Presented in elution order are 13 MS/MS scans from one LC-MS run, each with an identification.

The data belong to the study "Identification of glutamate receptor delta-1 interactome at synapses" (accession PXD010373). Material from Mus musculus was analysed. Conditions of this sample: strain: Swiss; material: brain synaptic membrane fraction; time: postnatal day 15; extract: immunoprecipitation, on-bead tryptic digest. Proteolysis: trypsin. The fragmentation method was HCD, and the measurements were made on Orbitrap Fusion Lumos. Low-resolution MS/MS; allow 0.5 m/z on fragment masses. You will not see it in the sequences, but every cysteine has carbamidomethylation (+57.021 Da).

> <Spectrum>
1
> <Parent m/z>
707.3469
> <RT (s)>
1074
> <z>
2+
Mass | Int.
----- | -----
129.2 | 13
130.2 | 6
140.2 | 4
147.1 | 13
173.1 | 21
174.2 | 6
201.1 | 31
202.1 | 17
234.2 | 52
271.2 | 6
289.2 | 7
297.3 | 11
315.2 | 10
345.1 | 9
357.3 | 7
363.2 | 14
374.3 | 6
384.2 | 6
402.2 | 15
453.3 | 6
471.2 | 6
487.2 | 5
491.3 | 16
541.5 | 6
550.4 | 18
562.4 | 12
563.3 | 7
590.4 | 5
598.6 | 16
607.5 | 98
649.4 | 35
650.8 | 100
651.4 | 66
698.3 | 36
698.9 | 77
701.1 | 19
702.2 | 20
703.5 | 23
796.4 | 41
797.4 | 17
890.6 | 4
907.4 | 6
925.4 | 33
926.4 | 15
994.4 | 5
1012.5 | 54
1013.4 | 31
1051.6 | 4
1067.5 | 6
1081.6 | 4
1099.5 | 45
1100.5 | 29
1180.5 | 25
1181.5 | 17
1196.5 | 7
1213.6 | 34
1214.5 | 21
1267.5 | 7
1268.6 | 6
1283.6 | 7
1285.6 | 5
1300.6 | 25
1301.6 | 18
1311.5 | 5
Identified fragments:
mz,ion
147.1,y1 +K
234.2,y2 +S
363.2,y3 +E
491.3,y4 +K
562.4,y5 +A
649.4,y6 +S
796.4,y7 +F
925.4,y8 +E
1012.5,y9 +S
1099.5,y10 +S
550.4,y10++
1213.6,y11 +N
607.5,y11++
1300.6,y12 +S
650.8,y12++
201.1,b2 +IS
315.2,b3 +N
402.2,b4 +S
1051.6,b10
1180.5,b11 +E
1267.5,b12 +S
129.2,y1-H2O
345.1,y3-H2O
907.4,y8-H2O
994.4,y9-H2O
1081.6,y10-H2O
1196.5,y11-NH3
1283.6,y12-NH3
297.3,b3-H2O
384.2,b4-H2O
471.2,b5-H2O
173.1,a2
374.3,a4
698.3,precursor-H2O++
797.4,y7 isotope
926.4,y8 isotope
1013.4,y9 isotope
1100.5,y10 isotope
1181.5,b11 isotope
1214.5,y11 isotope
1268.6,b12 isotope
1301.6,y12 isotope
Leading candidate: ISNSSEFSAKESK
ID confidence: high
Alternative assignments: none found
Formula: C59H96N16O24 | Theoretical neutral mass: 1412.6783 Da | Mass error: +0.6 ppm | Intensity explained: 75% | Backbone bonds with an ion: 12 of 12 | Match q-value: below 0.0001

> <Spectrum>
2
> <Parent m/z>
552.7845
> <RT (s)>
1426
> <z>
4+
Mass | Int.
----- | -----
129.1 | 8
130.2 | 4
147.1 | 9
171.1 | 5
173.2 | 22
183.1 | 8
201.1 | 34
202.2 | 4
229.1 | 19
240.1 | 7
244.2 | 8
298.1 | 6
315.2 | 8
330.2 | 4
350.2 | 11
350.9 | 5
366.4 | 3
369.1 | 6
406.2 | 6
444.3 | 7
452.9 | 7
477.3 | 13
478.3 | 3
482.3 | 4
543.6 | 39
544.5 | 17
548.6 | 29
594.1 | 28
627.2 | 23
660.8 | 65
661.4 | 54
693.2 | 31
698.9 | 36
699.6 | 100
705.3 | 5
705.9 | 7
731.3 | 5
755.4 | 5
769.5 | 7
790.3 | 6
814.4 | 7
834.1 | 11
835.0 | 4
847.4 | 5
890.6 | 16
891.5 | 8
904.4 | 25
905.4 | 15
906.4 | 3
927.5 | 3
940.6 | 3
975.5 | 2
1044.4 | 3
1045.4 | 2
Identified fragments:
mz,ion
147.1,y1 +K
699.6,y6
350.2,y6++
814.4,y7 +D
705.3,y12++
769.5,y13++ +K
834.1,y14++ +E
890.6,y15++ +L
594.1,y15+++
627.2,y16+++ +V
660.8,y17+++ +T
229.1,b2 +LD
330.2,b3 +T
755.4,b13++
129.1,y1-H2O
693.2,y18-H2O+++
201.1,a2
548.6,precursor-H2O++++
Leading candidate: LDTVLEKSEEHIDSKEHAK
ID confidence: high
Alternative assignments: none found
Formula: C94H154N26O35 | Theoretical neutral mass: 2207.1070 Da | Mass error: +0.9 ppm | Intensity explained: 53% | Backbone bonds with an ion: 9 of 18 | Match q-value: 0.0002

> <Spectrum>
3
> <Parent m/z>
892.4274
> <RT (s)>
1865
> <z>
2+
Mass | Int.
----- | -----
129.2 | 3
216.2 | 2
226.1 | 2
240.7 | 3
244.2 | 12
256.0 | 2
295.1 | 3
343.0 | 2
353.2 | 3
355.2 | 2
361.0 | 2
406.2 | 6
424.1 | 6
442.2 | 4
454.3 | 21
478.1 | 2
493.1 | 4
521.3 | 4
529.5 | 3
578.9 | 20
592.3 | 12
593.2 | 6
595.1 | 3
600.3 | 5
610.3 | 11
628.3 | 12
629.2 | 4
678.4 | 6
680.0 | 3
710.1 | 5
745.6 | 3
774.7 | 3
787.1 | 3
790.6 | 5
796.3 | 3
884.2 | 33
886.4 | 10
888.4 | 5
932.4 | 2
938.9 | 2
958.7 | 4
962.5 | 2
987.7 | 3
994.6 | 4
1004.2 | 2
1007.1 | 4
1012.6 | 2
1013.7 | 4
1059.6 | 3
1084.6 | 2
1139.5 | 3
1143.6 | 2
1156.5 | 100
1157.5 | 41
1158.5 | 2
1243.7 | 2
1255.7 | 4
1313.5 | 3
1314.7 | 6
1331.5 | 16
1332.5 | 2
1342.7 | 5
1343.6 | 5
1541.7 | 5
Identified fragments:
mz,ion
962.5,y10
1059.6,y11 +P
1156.5,y12 +P
578.9,y12++
1255.7,y13 +V
1342.7,y14 +S
442.2,b5
628.3,b7 +SV
994.6,b11
1139.5,y12-NH3
353.2,b4-H2O
424.1,b5-H2O
610.3,b7-H2O
256.0,a3
600.3,a7
629.2,b7 isotope
1157.5,y12 isotope
Leading candidate: EGPSASVPPTASEGSSAPR
ID confidence: fairly high
Alternative assignments: none found
Formula: C73H118N22O30 | Theoretical neutral mass: 1782.8384 Da | Mass error: +1.0 ppm | Intensity explained: 49% | Backbone bonds with an ion: 6 of 18 | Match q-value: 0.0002

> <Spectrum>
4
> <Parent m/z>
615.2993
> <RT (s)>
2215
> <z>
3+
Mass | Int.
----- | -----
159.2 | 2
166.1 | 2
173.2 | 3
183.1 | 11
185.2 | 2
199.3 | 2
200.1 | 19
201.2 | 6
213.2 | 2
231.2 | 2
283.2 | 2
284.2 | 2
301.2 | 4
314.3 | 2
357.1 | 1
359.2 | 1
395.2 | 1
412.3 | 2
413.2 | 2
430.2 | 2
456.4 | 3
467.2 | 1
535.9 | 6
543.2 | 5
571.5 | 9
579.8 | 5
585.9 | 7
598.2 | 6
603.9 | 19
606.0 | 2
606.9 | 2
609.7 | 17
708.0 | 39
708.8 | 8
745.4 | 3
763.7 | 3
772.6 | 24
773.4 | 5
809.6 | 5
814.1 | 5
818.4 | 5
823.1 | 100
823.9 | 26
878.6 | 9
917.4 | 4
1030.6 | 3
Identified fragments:
mz,ion
359.2,y3 +PSR
456.4,y4 +P
535.9,y9++
571.5,y10++ +A
708.0,y12++ +WS
772.6,y13++ +E
823.1,y14++ +T
200.1,b2 +AQ
301.2,b3 +T
430.2,b4 +E
606.0,y11-H2O++
183.1,b2-NH3
412.3,b4-H2O
609.7,precursor-H2O+++
159.2,W immonium
Leading candidate: AQTEWSAGTWRNPPSR
ID confidence: fairly high
Alternative assignments: none found
Formula: C80H118N26O25 | Theoretical neutral mass: 1842.8761 Da | Mass error: -0.0 ppm | Intensity explained: 62% | Backbone bonds with an ion: 7 of 15 | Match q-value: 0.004

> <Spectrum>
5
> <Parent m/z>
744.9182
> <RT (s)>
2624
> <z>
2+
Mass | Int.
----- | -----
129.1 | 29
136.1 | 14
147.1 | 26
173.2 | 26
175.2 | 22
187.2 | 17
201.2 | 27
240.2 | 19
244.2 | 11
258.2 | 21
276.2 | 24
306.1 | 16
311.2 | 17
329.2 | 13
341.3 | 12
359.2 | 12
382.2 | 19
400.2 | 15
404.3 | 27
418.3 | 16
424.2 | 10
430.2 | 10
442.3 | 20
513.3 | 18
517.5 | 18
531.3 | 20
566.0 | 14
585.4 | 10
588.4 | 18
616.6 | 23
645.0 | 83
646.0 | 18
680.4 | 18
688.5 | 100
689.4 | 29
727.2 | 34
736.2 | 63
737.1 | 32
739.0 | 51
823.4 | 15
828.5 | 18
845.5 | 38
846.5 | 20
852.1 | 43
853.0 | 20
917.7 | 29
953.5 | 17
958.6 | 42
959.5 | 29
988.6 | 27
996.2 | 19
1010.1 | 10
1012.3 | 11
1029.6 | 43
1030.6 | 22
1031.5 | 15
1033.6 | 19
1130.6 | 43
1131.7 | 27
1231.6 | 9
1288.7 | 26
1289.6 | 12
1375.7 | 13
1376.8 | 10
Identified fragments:
mz,ion
147.1,y1 +K
276.2,y2 +E
404.3,y3 +K
517.5,y4 +L
588.4,y5 +A
845.5,y7 +QE
958.6,y8 +L
1029.6,y9 +A
1130.6,y10 +T
566.0,y10++
1231.6,y11 +T
616.6,y11++
1288.7,y12 +G
645.0,y12++
1375.7,y13 +S
688.5,y13++
201.2,b2 +IS
258.2,b3 +G
359.2,b4 +T
531.3,b6 +TA
129.1,y1-H2O
240.2,b3-H2O
341.3,b4-H2O
442.3,b5-H2O
513.3,b6-H2O
173.2,a2
736.2,precursor-H2O++
846.5,y7 isotope
959.5,y8 isotope
1030.6,y9 isotope
1131.7,y10 isotope
1289.6,y12 isotope
1376.8,y13 isotope
Leading candidate: ISGTTALQEALKEK
ID confidence: high
Alternative assignments: none found
Formula: C64H113N17O23 | Theoretical neutral mass: 1487.8195 Da | Mass error: +1.6 ppm | Intensity explained: 60% | Backbone bonds with an ion: 12 of 13 | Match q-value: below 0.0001

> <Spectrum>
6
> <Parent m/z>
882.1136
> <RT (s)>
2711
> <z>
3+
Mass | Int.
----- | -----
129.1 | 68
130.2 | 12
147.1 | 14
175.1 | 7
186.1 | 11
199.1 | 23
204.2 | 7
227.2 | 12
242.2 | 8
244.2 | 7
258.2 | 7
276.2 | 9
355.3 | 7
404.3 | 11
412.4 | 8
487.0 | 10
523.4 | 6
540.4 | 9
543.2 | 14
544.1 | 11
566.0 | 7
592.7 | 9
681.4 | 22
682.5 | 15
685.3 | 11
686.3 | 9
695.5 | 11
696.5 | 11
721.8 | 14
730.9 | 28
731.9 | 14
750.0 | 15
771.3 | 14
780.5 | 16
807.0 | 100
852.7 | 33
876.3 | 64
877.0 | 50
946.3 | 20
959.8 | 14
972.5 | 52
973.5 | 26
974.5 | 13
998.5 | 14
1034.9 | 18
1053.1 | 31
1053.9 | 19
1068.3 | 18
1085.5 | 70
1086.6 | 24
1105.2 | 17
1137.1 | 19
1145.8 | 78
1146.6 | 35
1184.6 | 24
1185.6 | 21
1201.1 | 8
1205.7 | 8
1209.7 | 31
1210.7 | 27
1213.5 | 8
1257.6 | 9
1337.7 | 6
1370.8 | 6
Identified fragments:
mz,ion
147.1,y1 +K
276.2,y2 +E
404.3,y3 +K
972.5,y7
487.0,y7++
1085.5,y8 +L
1184.6,y9 +V
685.3,y11++ +NA
750.0,y12++ +E
1053.1,y18++
1145.8,y20++ +GQ
1209.7,y21++ +K
807.0,y21+++
227.2,b2 +IL
355.3,b3 +K
412.4,b4 +G
540.4,b5 +Q
695.5,b13++
730.9,b14++ +A
780.5,b15++ +V
129.1,y1-H2O
258.2,y2-H2O
523.4,b5-NH3
771.3,b15-H2O++
199.1,a2
543.2,y8++ or y13+++
681.4,y5 or b7-NH3
1201.1,y21-NH3++ or y21-H2O++
876.3,precursor-H2O+++
973.5,y7 isotope
1086.6,y8 isotope
1185.6,y9 isotope
Leading candidate: ILKGQGTFDGEENAVLYQNYKEK
ID confidence: high
Alternative assignments: none found
Formula: C118H182N30O39 | Theoretical neutral mass: 2643.3180 Da | Mass error: +0.3 ppm | Intensity explained: 64% | Backbone bonds with an ion: 13 of 22 | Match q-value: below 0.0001

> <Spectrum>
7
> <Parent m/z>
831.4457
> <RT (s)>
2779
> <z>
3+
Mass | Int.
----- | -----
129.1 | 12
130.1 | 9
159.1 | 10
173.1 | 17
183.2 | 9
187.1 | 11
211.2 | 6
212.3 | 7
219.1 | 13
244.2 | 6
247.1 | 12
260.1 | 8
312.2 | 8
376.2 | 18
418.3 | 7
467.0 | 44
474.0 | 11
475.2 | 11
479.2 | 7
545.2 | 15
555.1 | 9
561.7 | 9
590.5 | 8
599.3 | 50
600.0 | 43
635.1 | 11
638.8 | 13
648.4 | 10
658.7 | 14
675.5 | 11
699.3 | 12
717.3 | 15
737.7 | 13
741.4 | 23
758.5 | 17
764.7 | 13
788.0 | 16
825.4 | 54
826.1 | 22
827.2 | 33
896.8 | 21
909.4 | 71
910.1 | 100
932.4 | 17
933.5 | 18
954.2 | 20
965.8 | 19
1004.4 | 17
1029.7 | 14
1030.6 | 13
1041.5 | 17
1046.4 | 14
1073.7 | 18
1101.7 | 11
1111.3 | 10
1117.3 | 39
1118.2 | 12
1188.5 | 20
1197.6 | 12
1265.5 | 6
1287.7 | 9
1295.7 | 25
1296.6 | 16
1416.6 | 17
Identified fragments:
mz,ion
418.3,y8++
932.4,y9 +P
467.0,y9++
1197.6,y12 +PPA
599.3,y12++
909.4,y18++
1073.7,y22++
1117.3,y23++ +S
260.1,b2 +QM
1295.7,b13
648.4,b13++
1046.4,b22++
545.2,b6-NH3
825.4,precursor-H2O+++
Leading candidate: QMSSGAIPPNRGVPPAPPPPAAVQR
ID confidence: fairly high
Alternative assignments: none found
Formula: C109H178N34O31S | Theoretical neutral mass: 2491.3118 Da | Mass error: +1.4 ppm | Intensity explained: 33% | Backbone bonds with an ion: 7 of 24 | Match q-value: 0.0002

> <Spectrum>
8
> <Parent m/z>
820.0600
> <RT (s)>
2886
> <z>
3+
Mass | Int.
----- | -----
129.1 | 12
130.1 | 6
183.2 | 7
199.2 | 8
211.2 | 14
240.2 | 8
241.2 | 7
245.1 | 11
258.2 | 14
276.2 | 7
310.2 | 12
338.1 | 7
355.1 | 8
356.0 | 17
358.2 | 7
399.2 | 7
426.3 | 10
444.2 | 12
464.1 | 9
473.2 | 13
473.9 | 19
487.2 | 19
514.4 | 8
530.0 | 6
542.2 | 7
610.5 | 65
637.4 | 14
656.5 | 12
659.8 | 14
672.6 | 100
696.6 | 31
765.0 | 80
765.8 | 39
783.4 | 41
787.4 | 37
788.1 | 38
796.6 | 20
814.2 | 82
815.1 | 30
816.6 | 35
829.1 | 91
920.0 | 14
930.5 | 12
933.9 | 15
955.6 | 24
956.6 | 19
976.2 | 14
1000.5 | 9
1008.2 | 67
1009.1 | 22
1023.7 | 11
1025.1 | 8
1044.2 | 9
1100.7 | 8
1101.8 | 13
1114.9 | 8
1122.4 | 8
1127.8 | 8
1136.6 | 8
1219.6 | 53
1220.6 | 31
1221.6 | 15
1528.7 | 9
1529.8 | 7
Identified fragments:
mz,ion
276.2,y2 +EK
1219.6,y11
610.5,y11++
1528.7,y14 +PLV
765.0,y14++
829.1,y15++ +E
1008.2,y18++ +PM(ox)I
672.6,y18+++
444.2,b4
930.5,b8
514.4,b9++ +P
129.1,y1-H2O
240.2,b2-H2O
355.1,b3-H2O
356.0,b3-NH3
426.3,b4-H2O
783.4,b7-H2O
258.2,b2 or y2-H2O
659.8,y12++ or b12-H2O++
814.2,precursor-H2O+++
1220.6,y11 isotope
1529.8,y14 isotope
Leading candidate: QEDAPM(ox)IEPLVPEETKQSSGEK
ID confidence: fairly high
Alternative assignments: none found
Formula: C103H168N26O41S | Theoretical neutral mass: 2457.1581 Da | Mass error: +0.0 ppm | Intensity explained: 54% | Backbone bonds with an ion: 6 of 21 | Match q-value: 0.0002

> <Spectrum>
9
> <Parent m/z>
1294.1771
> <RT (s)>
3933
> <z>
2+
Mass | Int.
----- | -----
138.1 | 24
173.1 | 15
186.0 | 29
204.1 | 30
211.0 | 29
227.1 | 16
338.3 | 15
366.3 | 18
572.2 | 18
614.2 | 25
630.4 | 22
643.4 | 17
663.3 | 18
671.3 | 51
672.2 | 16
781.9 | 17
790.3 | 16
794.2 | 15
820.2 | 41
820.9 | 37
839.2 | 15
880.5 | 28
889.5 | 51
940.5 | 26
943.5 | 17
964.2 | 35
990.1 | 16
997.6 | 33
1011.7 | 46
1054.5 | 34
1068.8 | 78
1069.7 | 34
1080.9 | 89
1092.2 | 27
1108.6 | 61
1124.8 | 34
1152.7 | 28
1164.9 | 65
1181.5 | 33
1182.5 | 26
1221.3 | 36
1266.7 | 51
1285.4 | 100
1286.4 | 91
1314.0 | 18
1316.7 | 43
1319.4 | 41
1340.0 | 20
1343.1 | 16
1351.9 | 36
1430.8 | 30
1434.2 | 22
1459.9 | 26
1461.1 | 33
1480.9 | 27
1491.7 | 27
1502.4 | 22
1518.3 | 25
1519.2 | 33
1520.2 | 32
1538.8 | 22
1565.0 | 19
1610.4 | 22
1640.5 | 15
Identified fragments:
mz,ion
614.2,y5
671.3,y6 +G
940.5,y9 +PGD
997.6,y10 +G
794.2,y15++
1080.9,y20++
1181.5,y22++ +SN
227.1,b2 +LI
1459.9,b13
1221.3,b23++
1285.4,precursor-H2O++
672.2,y6 isotope
Leading candidate: LISNPTNFNHIAHMGPGDGIQILK
ID confidence: fairly high
Alternative assignments: none found
Formula: C115H183N33O33S | Theoretical neutral mass: 2586.3377 Da | Mass error: +0.8 ppm | Intensity explained: 23% | Backbone bonds with an ion: 9 of 23 | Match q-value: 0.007

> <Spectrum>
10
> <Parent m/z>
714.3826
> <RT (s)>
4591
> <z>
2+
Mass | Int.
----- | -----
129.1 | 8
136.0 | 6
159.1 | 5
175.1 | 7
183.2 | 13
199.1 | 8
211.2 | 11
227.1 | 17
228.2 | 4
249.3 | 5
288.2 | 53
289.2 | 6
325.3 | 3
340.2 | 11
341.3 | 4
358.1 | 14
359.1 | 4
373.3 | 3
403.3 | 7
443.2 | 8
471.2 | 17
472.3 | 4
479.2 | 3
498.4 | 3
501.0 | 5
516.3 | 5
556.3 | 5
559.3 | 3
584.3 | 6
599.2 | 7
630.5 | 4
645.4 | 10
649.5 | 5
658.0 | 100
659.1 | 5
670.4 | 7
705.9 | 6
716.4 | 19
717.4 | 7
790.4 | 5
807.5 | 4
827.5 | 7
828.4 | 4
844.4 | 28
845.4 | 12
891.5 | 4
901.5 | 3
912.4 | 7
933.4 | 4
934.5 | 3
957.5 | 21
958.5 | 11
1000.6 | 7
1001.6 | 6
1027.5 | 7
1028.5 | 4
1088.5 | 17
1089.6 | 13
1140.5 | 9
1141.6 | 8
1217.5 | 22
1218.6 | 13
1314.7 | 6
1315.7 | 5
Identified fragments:
mz,ion
175.1,y1 +R
288.2,y2 +L
403.3,y3 +D
516.3,y4 +I
645.4,y5 +E
716.4,y6 +A
844.4,y7 +Q
957.5,y8 +L
1088.5,y9 +M
1217.5,y10 +E
1314.7,y11 +P
658.0,y11++
211.2,b2 +IP
340.2,b3 +E
471.2,b4 +M
584.3,b5 +L
912.4,b8 +QAE
1140.5,b10 +ID
827.5,y7-NH3
183.2,a2
443.2,a4
556.3,a5
472.3,b4 isotope
717.4,y6 isotope
828.4,y7-NH3 isotope
845.4,y7 isotope
958.5,y8 isotope
1089.6,y9 isotope
1141.6,b10 isotope
1218.6,y10 isotope
1315.7,y11 isotope
Leading candidate: IPEMLQAEIDLR
ID confidence: high
Alternative assignments: none found
Formula: C62H106N16O20S | Theoretical neutral mass: 1426.7490 Da | Mass error: +1.2 ppm | Intensity explained: 72% | Backbone bonds with an ion: 11 of 11 | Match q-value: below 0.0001

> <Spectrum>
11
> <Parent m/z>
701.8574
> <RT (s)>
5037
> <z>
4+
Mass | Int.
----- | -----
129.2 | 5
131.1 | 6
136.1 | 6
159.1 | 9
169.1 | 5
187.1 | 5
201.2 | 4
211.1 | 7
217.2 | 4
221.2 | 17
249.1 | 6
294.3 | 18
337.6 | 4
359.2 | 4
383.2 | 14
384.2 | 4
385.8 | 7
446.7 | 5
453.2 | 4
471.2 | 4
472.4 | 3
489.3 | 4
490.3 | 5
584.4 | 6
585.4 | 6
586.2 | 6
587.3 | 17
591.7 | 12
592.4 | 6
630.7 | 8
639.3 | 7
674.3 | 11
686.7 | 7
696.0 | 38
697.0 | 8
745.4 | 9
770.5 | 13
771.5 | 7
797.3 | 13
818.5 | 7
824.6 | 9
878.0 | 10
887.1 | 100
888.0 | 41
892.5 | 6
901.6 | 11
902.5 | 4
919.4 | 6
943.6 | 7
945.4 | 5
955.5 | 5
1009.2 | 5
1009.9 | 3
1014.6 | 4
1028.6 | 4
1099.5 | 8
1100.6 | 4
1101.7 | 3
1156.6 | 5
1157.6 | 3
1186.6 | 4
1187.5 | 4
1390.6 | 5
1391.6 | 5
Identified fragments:
mz,ion
359.2,y3 +SPR
490.3,y4 +M
587.3,y5 +P
294.3,y5++
674.3,y6 +S
745.4,y7 +A
955.5,y9 +PL
1099.5,y11 +GS
1156.6,y12 +G
1390.6,y14 +PH
696.0,y14++
887.1,y18++
591.7,y18+++
943.6,y19++ +I
1009.2,y20++ +M
159.1,b2 +SA
489.3,b6
919.4,b10
878.0,y18-H2O++
471.2,b6-H2O
584.4,b7-H2O
770.5,b9-H2O
901.6,b10-H2O
1014.6,b11-H2O
131.1,a2
771.5,b9-H2O isotope
902.5,b10-H2O isotope
1157.6,y12 isotope
1391.6,y14 isotope
Leading candidate: SASATALSVMIPAVDPHGGSPLASPMSPR
ID confidence: high
Alternative assignments: none found
Formula: C120H198N34O39S2 | Theoretical neutral mass: 2803.3997 Da | Mass error: +0.3 ppm | Intensity explained: 58% | Backbone bonds with an ion: 14 of 28 | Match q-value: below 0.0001

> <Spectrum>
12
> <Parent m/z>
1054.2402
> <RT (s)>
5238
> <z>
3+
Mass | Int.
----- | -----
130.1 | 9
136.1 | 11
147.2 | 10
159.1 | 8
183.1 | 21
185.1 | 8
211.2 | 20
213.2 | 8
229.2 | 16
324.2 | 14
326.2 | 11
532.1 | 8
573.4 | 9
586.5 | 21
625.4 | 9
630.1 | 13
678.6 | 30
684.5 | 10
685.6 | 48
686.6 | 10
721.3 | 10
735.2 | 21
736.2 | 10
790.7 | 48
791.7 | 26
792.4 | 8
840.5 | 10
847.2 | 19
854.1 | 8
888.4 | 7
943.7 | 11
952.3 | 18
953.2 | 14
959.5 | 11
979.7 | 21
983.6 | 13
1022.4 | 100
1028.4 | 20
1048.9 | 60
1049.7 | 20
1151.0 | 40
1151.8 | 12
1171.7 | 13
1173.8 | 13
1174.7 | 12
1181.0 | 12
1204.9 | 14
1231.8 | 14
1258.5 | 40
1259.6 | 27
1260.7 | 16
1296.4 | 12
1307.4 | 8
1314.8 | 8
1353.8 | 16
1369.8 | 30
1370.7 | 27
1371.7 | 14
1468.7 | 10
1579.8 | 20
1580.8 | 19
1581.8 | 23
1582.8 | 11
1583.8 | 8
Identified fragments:
mz,ion
888.4,y7
959.5,y8 +A
1171.7,y10 +PD
586.5,y10++
1369.8,y12 +PT
685.6,y12++
1579.8,y14 +PL
790.7,y14++
847.2,y15++ +L
952.3,y17++ +PI
573.4,b10++
1258.5,b11 +I
630.1,b11++
678.6,b12++ +P
1468.7,b13 +I
735.2,b13++
1581.8,b14 +L
326.2,b3-NH3
1307.4,b24-H2O++
1259.6,b11 isotope
1370.7,y12 isotope
1580.8,y14 isotope
1582.8,b14 isotope
Leading candidate: LTQDSRMESPIPILPLPTPDAETEKLIR
ID confidence: fairly high
Alternative assignments: none found
Formula: C139H234N36O45S | Theoretical neutral mass: 3159.6850 Da | Mass error: +4.4 ppm | Intensity explained: 42% | Backbone bonds with an ion: 9 of 27 | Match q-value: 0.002

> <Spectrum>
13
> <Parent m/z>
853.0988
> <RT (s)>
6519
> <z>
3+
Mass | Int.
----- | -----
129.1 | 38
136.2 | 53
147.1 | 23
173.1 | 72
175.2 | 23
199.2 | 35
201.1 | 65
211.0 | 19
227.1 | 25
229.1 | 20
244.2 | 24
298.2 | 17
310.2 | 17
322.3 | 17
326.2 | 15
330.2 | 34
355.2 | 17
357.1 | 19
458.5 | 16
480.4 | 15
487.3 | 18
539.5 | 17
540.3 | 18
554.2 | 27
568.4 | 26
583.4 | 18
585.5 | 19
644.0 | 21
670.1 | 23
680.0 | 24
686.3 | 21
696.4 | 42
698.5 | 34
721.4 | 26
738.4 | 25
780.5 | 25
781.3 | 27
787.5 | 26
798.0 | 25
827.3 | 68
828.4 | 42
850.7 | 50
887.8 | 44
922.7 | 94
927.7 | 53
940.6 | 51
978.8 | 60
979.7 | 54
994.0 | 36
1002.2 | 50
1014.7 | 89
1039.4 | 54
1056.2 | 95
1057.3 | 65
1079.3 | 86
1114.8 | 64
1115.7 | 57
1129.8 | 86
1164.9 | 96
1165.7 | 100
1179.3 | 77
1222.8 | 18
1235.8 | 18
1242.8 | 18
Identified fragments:
mz,ion
175.2,y1 +R
554.2,y4 +HEL
738.4,y6 +AL
644.0,y11++
922.7,y16++
978.8,y17++ +L
1014.7,y18++ +A
1079.3,y19++ +E
1114.8,y20++ +A
1179.3,y21++ +E
1235.8,y22++ +L
201.1,b2 +SL
330.2,b3 +E
721.4,y6-NH3
583.4,b6-H2O
696.4,b7-H2O
173.1,a2
686.3,a7
Leading candidate: SLEAEALAEDIEKTMSTALHELR
ID confidence: high
Alternative assignments: none found
Formula: C108H181N29O40S | Theoretical neutral mass: 2556.2741 Da | Mass error: +0.2 ppm | Intensity explained: 34% | Backbone bonds with an ion: 11 of 22 | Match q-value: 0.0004